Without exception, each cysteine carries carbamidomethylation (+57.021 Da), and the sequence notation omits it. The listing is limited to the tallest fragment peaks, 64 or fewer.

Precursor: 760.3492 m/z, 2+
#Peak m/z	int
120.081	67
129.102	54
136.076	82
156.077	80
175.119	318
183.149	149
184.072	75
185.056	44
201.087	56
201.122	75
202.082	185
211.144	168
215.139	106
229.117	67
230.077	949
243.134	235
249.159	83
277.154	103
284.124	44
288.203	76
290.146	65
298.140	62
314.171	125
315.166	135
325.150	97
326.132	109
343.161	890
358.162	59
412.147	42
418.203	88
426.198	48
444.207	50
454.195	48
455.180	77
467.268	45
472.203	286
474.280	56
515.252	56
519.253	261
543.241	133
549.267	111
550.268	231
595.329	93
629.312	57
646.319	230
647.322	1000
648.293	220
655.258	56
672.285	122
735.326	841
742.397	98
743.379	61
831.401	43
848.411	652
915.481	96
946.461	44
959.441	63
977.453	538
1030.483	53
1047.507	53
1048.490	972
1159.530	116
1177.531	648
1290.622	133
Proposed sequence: NDLEAQ(+0.98)LSETQDR, 99%
Modified residues: deamidation on Q6; Theoretical neutral mass: 1518.6798 Da; Error: +2.7 ppm; Bond coverage: 11 of 12; Source protein: Myosin heavy chain, muscle (PSYICH_LOCUS1747, A0A9P0CBR1); Measured neutral mass: 1518.684 Da; Residues the ladder does not order: N1-D2
Peak annotations: y1 at 175.12, int. EA at 201.09, int. LS at 201.12, a2 at 202.08, int. LE-CO at 215.14, int. DL at 229.12, b2 at 230.08, int. LE at 243.13, y2 at 290.15, int. LEA at 314.17, a3 at 315.17, b3-H2O at 325.15, b3-NH3 at 326.13, b3 at 343.16, int. DLE at 358.16, y3 at 418.20, a4 at 444.21, b4-H2O at 454.20, b4-NH3 at 455.18, b4 at 472.20, y4 at 519.25, b5 at 543.24, y5 at 648.29, b6-NH3 at 655.26, b6 at 672.29, y6 at 735.33, y7 at 848.41, y8-H2O at 959.44, y8 at 977.45, y9-H2O at 1030.48, y9 at 1048.49, y10-H2O at 1159.53, y10 at 1177.53, y11 at 1290.62

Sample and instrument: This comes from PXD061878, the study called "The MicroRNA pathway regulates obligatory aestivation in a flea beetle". Sample species: Psylliodes chrysocephalus. Sample conditions: material: whole body, adult females (pool of 4). Enzyme used for proteolysis: trypsin. Fragmentation by HCD; spectra measured on Q Exactive.